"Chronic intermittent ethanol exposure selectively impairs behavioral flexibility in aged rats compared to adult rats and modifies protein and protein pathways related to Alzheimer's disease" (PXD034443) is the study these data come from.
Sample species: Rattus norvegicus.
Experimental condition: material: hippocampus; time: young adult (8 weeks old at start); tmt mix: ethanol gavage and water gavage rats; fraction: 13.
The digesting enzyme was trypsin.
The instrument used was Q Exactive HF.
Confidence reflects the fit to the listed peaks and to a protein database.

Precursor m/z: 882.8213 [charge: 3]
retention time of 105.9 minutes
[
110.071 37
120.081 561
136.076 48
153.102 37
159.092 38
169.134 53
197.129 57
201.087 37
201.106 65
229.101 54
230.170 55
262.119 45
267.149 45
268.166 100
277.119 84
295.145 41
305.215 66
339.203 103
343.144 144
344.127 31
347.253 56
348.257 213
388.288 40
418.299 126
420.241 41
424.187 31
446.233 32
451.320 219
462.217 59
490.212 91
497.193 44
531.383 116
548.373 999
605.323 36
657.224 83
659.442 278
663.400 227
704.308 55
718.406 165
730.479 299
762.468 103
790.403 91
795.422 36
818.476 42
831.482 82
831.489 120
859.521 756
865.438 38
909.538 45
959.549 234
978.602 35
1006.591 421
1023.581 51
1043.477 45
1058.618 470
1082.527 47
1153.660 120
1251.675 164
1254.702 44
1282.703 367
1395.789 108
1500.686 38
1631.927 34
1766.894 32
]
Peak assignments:
451.320  y1 +K[TMTpro]
548.373  y2 +P
663.400  y3 +D
762.468  y4 +V
909.538  y5 +F
1023.581  y6 +N
1251.675  y8 +PM
418.299  b1 +[TMTpro]-L
531.383  b2 +L
659.442  b3 +Q
730.479  b4 +A
859.521  b5 +E
1006.591  b6 +F
1153.660  b7 +F
1282.703  b8 +E
1395.789  b9 +I
978.602  a6
1254.702  a8
201.087  int. AE
201.106  int. PM-CO
229.101  int. PM
262.119  int. NF
267.149  int. FF-CO
277.119  int. EF
295.145  int. FF
343.144  int. PMN
424.187  int. EFF
490.212  int. PMNF
704.308  int. PMNFVD
120.081  imm F
305.215  whole tag
Possible sequences:
  [TMTpro]-LLQAEFFEIPMNFVDPK[TMTpro] (prob. 99%)
Molecular formula: C113[13C]14H194N22[15N]4O32S | Monoisotopic mass: 2645.4424 Da | Precursor mass error: -0.1 ppm | Backbone bonds with an ion: 15 of 16 | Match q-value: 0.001 | From protein: Tyrosine-protein phosphatase non-receptor type 5 (Ptpn5, P35234) | Taxon: Rattus norvegicus | Observed mass: 2645.442 Da